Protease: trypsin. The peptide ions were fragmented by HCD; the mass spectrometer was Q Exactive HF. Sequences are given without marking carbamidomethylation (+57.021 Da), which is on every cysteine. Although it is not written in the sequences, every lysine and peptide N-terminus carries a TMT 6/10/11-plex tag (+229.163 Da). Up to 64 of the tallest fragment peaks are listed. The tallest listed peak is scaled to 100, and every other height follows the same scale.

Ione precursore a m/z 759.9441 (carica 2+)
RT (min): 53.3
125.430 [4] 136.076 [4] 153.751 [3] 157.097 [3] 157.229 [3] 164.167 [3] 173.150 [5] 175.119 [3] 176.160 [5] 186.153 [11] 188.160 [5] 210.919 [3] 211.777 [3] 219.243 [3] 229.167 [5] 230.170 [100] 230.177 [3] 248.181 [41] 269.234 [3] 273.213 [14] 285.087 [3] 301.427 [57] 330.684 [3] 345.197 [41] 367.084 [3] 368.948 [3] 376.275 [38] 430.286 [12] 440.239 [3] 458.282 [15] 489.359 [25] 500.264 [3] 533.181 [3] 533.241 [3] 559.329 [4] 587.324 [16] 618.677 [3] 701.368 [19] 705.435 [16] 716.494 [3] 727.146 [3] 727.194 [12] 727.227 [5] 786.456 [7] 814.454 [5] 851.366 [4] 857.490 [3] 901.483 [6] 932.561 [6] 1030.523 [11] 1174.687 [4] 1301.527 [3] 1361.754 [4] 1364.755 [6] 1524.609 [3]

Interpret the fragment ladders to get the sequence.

The precursor sits at m/z 759.9441 with charge 2+, so the neutral mass is 1517.874 Da.

y series (read from the C-terminus; start 19.018, water plus a proton):
y1 376.275: +357.257 = K(+229.16)
y2 489.359: +113.084 = L/I
y4 705.435: +216.076 = tentatively D + T, or E + S, order unknown
y? 932.561: +227.126 = tentatively A + R, or L/I + N, or Q + V, order unknown
y? 1174.687: +242.126 = tentatively E + L/I, order unknown
Gap between the last y ion and the whole peptide (MH+): 344.19 = D with the terminal +229.16

b ions in order from the N-terminus, measured from a proton (1.007):
b1 345.197: +344.190 = D with the terminal +229.16
b2 458.282: +113.085 = L/I
b3 587.324: +129.042 = E
b? 701.368: +114.044 = tentatively N, or G + G
b? 814.454: +113.086 = L/I
b? 901.483: +87.029 = S
b? 1030.523: +129.040 = E
Going from the last b ion to the whole peptide (MH+ minus water): 470.35 = tentatively K(+229.16) + L/I, order unknown

What the steps support is DLE[114.044 Da]LSELK; they leave the rest open. Read L as L or I.

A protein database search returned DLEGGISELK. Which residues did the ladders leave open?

- GG: calculated 114.043, observed 114.044
The whole peptide comes to 1517.871 Da, against 1517.874 measured.

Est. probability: 0.99
Annotation: 230.170 [cleaved tag] | 345.197 [b1] | 376.275 [y1] | 430.286 [a2] | 458.282 [b2] | 489.359 [y2] | 559.329 [a3] | 587.324 [b3] | 701.368 [b5] | 705.435 [y4] | 786.456 [a6] | 814.454 [b6] | 901.483 [b7] | 932.561 [y7] | 1030.523 [b8] | 1174.687 [y9]